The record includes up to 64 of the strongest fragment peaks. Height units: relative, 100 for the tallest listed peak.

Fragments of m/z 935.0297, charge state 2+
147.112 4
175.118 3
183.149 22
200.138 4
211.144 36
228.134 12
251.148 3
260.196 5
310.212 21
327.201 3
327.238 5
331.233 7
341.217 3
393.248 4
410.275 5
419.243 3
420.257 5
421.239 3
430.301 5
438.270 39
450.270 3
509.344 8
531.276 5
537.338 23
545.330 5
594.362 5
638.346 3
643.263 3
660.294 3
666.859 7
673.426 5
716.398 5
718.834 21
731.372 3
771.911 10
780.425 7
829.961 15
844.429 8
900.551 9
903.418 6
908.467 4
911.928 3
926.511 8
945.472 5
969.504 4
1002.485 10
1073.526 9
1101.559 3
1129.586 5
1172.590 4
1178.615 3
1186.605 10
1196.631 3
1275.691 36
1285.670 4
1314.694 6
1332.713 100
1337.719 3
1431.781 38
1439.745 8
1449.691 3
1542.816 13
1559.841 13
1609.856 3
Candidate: PLVQVGPYDNLKDVALK
Confidence in the match: 99%
Could also be: none
Mods: none | Chemical formula: C86H141N21O25 | Matched intensity: 80% | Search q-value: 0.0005 | Precursor neutral mass: 1868.045 Da | Order taken from the database: P1-L2, P7-D9, N10-L11
Assignments: 147.112 is y1; 183.149 is a2; 200.138 is internal VQ-28; 211.144 is b2; 228.134 is internal VQ; 260.196 is y2; 310.212 is b3; 327.201 is internal VQV; 331.233 is y3; 341.217 is internal LVQ; 410.275 is a4; 420.257 is b4-18; 421.239 is b4-17; 430.301 is y4; 438.270 is b4; 509.344 is a5; 537.338 is b5; 545.330 is y5; 594.362 is b6; 638.346 is y11(2+); 666.859 is y12(2+); 673.426 is y6; 716.398 is y13(2+); 731.372 is internal PYDNLK; 771.911 is y14-17(2+); 780.425 is y14(2+); 829.961 is y15(2+); 900.551 is y8; 926.511 is parent-17(2+); 969.504 is b9; 1178.615 is b11-18; 1196.631 is b11; 1275.691 is y11; 1314.694 is y12-18; 1332.713 is y12; 1431.781 is y13; 1439.745 is b13; 1542.816 is y14-17; 1559.841 is y14; 1609.856 is b15

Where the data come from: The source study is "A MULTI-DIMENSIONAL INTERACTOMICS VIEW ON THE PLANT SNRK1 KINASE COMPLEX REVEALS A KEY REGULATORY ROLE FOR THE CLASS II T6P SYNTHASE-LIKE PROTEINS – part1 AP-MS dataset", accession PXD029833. Organism: Arabidopsis thaliana. The study maps the protein interaction landscape of the plant SnRK1 kinase complex in Arabidopsis. This part holds affinity purification–mass spectrometry runs of GSrhino-tagged SnRK1 subunits and interactors, expressed in cell cultures or seedlings, with some experiments using DSP cross-linking or digitonin. Proteins were proteolysed with trypsin.